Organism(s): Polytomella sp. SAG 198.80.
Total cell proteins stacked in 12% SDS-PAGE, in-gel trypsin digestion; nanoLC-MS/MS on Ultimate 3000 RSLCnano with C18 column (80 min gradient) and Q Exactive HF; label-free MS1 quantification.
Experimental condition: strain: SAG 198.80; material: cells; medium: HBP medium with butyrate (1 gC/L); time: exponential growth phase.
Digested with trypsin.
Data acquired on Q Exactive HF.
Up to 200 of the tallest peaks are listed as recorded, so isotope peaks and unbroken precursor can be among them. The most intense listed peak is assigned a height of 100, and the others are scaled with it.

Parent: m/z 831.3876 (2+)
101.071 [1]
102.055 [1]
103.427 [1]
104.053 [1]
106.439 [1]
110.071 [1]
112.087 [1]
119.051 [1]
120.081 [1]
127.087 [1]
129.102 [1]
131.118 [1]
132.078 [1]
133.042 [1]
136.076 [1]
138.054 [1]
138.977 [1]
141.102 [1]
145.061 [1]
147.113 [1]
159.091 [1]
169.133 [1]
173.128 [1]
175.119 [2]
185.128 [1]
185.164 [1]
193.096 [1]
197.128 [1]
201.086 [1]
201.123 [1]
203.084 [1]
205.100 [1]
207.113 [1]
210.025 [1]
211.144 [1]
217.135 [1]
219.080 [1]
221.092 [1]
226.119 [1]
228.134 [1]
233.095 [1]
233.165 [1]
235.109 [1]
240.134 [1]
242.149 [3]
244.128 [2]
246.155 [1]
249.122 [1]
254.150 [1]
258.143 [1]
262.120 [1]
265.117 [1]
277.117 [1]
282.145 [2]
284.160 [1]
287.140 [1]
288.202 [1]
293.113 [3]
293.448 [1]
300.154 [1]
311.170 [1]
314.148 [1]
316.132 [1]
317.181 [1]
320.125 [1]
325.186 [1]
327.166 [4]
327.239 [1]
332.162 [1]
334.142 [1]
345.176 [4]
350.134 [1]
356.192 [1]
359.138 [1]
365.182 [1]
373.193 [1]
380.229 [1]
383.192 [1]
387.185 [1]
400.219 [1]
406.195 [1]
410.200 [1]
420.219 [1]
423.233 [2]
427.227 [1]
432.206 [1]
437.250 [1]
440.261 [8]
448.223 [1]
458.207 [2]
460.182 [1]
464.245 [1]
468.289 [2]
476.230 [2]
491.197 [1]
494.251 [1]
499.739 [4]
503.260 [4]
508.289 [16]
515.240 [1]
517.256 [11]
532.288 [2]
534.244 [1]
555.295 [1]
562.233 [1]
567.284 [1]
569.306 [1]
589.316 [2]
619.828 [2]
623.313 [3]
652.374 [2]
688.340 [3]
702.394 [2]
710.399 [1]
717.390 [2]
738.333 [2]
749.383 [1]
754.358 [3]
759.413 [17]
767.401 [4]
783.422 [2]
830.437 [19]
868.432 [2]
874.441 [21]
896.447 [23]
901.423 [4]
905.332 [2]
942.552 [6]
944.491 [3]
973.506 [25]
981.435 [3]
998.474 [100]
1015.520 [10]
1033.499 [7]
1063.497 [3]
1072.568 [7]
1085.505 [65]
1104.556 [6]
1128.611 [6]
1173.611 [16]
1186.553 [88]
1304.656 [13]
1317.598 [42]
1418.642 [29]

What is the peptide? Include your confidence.
AAVSM(ox)TSPFMDAYVR (confidence 99%)

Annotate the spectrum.
104.053,imm M
112.087,imm R-NH3
120.081,imm F
136.076,imm Y
175.119,y1
207.113,int. AY-CO
235.109,int. AY
240.134,int. AVS-H2O
242.149,b3
258.143,int. AVS
311.170,b4-H2O
314.148,int. SPF-H2O
316.132,int. VSM(ox)-H2O
332.162,int. SPF
334.142,int. VSM(ox)
350.134,int. DAY
420.219,y3-NH3
437.250,y3
458.207,b5-H2O
491.197,int. PFMD
499.739,y8++
508.289,y4
562.233,int. PFMDA
623.313,y5
754.358,y6
901.423,y7
998.474,y8
1085.505,y9
1186.553,y10

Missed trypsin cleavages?
None were missed.

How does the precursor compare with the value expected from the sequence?
The m/z calculates to 831.3867, so the error is +1.0 ppm.

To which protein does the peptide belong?
malate synthase (PPAR00522_LOCUS13351, A0A7S0V1W2, Polytomella parva), residues 319 to 333.